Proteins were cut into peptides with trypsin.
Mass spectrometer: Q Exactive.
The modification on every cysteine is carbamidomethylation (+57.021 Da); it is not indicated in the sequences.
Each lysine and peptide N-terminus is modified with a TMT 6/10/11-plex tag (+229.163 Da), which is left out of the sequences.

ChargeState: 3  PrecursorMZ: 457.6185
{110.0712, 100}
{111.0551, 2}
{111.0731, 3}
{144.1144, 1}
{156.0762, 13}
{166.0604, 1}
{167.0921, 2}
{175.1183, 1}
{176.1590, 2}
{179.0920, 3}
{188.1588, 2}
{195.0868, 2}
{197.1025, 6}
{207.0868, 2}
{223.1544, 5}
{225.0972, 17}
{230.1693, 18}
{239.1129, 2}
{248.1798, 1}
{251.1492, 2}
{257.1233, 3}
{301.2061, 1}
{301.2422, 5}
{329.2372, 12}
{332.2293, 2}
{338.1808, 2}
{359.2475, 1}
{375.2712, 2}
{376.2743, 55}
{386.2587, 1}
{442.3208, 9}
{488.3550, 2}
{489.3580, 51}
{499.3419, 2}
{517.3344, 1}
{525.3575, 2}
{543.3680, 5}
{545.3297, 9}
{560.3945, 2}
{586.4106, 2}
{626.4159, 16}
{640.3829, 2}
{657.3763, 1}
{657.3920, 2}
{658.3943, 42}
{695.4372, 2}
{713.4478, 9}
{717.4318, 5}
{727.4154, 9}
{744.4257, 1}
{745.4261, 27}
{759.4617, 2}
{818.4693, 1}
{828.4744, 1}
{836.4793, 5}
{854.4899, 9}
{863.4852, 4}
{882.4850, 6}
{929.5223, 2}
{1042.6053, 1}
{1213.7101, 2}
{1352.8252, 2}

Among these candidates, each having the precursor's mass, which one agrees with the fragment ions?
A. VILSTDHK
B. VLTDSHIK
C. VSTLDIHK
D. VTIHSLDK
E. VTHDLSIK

Pick B, VLTDSHIK. Match counts for b and y ions: 5 for A, 13 for B, 5 for C, 5 for D and 5 for E.

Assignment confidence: 99%
Identified fragments: imm(H) at 110.0712, y1 at 376.2743, y2 at 489.3580, b4 at 658.3943, b5 at 745.4261, cleaved tag at 230.1693, int. SH at 225.0972, y3 at 626.4159, b1 at 329.2372, a6 at 854.4899, y4 at 713.4478, b2 at 442.3208, b5-H2O at 727.4154, int. SH-CO at 197.1025, b6 at 882.4850, a5 at 717.4318, int. HI-CO at 223.1544, b3 at 543.3680, a1 at 301.2422, imm(H) iso1 at 111.0731, int. HI at 251.1492, y4-H2O at 695.4372, b3-H2O at 525.3575, int. SH-H2O at 207.0868, int. SHI at 338.1808, y6 at 929.5223, b4-H2O at 640.3829, y5 at 828.4744, y7 at 1042.6053, y1-NH3 at 359.2475